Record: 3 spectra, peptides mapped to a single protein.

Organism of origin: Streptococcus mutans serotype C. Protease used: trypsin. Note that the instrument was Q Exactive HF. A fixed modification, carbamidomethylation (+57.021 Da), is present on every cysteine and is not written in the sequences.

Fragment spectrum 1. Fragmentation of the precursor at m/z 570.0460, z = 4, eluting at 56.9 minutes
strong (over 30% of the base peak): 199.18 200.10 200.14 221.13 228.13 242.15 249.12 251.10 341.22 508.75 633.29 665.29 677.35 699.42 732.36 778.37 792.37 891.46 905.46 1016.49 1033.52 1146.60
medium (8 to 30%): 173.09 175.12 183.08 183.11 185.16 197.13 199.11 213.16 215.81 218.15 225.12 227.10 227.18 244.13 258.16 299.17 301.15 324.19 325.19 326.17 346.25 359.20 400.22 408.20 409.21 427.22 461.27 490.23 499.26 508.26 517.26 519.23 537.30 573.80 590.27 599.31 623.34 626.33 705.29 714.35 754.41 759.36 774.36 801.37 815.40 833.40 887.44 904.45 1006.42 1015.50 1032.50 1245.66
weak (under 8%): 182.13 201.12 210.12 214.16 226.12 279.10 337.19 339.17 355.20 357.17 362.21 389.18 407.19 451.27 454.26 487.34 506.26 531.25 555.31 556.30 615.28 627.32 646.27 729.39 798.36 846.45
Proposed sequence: DYKPEVTAQVIQLDSEDKAK (firm, 99%)
Matched peaks: y2 = 218.15; y3 = 346.25; y4 = 461.27; y6 = 677.35; y6(2+) = 339.17; y7 = 792.37; y8 = 905.46; y9 = 1033.52; y9(2+) = 517.26; y10 = 1146.60; y10(2+) = 573.80; y11 = 1245.66; y11(2+) = 623.34; b2 = 279.10; b3 = 407.19; b5 = 633.29; b6 = 732.36; b7 = 833.40; b8 = 904.45; b9 = 1032.50; y2-H2O = 200.14; y2-NH3 = 201.12; y7-H2O = 774.36; y8-H2O = 887.44; y9-H2O = 1015.50; y9-NH3 = 1016.49; y9-H2O(2+) = 508.26; y9-NH3(2+) = 508.75; b3-H2O = 389.18; b5-H2O = 615.28; b6-H2O = 714.35; b7-H2O = 815.40; b7-H2O(2+) = 408.20; a2 = 251.10; internal TA = 173.09; internal VI-CO = 185.16; internal PE-CO = 199.11; internal AQ = 200.10; internal VI = 213.16; internal IQ-CO = 214.16; internal PE = 227.10; internal QV = 228.13; internal IQ = 242.15; internal DK = 244.13; internal AQV = 299.17; internal TAQ = 301.15; internal PEV = 326.17; internal KPE-H2O = 337.19; internal QVI = 341.22; internal KPE = 355.20; internal QLD = 357.17; internal VTAQ = 400.22; internal PEVT = 427.22

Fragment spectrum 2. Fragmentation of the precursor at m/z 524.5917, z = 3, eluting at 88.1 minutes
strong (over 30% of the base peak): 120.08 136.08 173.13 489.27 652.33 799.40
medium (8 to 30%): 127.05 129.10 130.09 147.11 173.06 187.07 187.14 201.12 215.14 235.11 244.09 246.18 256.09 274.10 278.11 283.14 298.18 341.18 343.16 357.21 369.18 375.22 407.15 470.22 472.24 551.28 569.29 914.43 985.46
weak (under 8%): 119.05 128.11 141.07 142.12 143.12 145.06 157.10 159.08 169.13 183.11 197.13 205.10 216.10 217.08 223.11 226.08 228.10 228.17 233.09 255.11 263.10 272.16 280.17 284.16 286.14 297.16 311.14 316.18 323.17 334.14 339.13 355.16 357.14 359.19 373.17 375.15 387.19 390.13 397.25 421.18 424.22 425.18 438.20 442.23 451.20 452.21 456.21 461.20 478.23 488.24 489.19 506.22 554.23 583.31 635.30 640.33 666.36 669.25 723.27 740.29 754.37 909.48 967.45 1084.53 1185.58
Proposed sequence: GDTITVADFYNEVK (firm, 99%)
Matched peaks: y1 = 147.11; y2 = 246.18; y3 = 375.22; y4 = 489.27; y5 = 652.33; y6 = 799.40; y7 = 914.43; y8 = 985.46; y9 = 1084.53; y10 = 1185.58; b2 = 173.06; b3 = 274.10; b4 = 387.19; b5 = 488.24; y1-H2O = 129.10; y1-NH3 = 130.09; y2-H2O = 228.17; y3-H2O = 357.21; y4-NH3 = 472.24; y5-NH3 = 635.30; y8-H2O = 967.45; b3-H2O = 256.09; b4-H2O = 369.18; b5-H2O = 470.22; b6-H2O = 569.29; b7-H2O = 640.33; a2 = 145.06; a4 = 359.19; internal AD-CO = 159.08; internal TV-CO = 173.13; internal TV-H2O = 183.11; internal AD = 187.07; internal TI-CO = 187.14; internal TI-H2O = 197.13; internal TV = 201.12; internal TI = 215.14; internal NE-CO = 216.10; internal DT = 217.08; internal NE-H2O = 226.08; internal DF-CO = 235.11; internal NE = 244.09; internal DF = 263.10; internal TVA = 272.16; internal YN = 278.11; internal FY-CO = 283.14; internal VAD = 286.14; internal TIT-H2O = 298.18; internal FY = 311.14; internal TIT = 316.18; internal ADF = 334.14; internal NEV = 343.16; internal YNE = 407.15; internal FYN = 425.18; internal YNEV = 506.22; internal FYNE = 554.23; immonium F = 120.08; immonium Y = 136.08

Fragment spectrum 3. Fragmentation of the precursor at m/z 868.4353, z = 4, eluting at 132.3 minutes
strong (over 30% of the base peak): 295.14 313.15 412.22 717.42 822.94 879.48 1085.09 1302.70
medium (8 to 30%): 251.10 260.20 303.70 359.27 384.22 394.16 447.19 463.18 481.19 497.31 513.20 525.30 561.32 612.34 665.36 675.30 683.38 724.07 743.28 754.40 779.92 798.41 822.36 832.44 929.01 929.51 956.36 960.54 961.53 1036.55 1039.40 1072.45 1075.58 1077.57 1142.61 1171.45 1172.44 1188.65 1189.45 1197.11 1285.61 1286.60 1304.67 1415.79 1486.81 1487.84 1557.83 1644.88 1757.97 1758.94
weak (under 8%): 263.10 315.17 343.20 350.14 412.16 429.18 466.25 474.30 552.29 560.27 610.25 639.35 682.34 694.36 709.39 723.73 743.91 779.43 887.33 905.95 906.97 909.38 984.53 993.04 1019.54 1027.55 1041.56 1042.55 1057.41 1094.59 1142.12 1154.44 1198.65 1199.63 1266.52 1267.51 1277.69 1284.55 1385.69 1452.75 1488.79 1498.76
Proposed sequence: TEYSFDSGSTNLPSQVLSAALNLDKDGVSDVIK (firm, 99%)
Matched peaks: y2 = 260.20; y3 = 359.27; y4 = 474.30; y5 = 561.32; y7 = 717.42; y8 = 832.44; y9 = 960.54; y10 = 1075.58; y11 = 1188.65; y12 = 1302.70; y13 = 1415.79; y14 = 1486.81; y14(2+) = 743.91; y15 = 1557.83; y15(2+) = 779.43; y16 = 1644.88; y16(2+) = 822.94; y17 = 1757.97; y17(2+) = 879.48; y18(2+) = 929.01; y19(2+) = 993.04; y20(2+) = 1036.55; y21(2+) = 1085.09; y21(3+) = 723.73; y23(2+) = 1198.65; b3 = 394.16; b4 = 481.19; b6 = 743.28; b8 = 887.33; b11 = 1189.45; y19-NH3(2+) = 984.53; y20-H2O(2+) = 1027.55; b4-H2O = 463.18; b5-H2O = 610.25; b9-H2O = 956.36; b10-H2O = 1057.41; b11-H2O = 1171.45; b11-NH3 = 1172.44; b12-H2O = 1284.55; internal YS = 251.10; internal FD = 263.10; internal PSQ-H2O = 295.14; internal PSQ = 313.15; internal SQV = 315.17; internal SFD = 350.14; internal NLPS = 412.22; internal YSFD = 513.20; internal PSQVL = 525.30; internal PSQVLS = 612.34; y21(3+) iso1 = 724.07; y15(2+) iso1 = 779.92; y18(2+) iso1 = 929.51

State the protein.
Foldase protein PrsA (prsA, Q8CVC6).

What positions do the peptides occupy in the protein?
GDTITVADFYNEVK (36-49), DYKPEVTAQVIQLDSEDKAK (142-161), TEYSFDSGSTNLPSQVLSAALNLDKDGVSDVIK (187-219).

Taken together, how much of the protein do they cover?
In residues: 67 of 333, or 20%.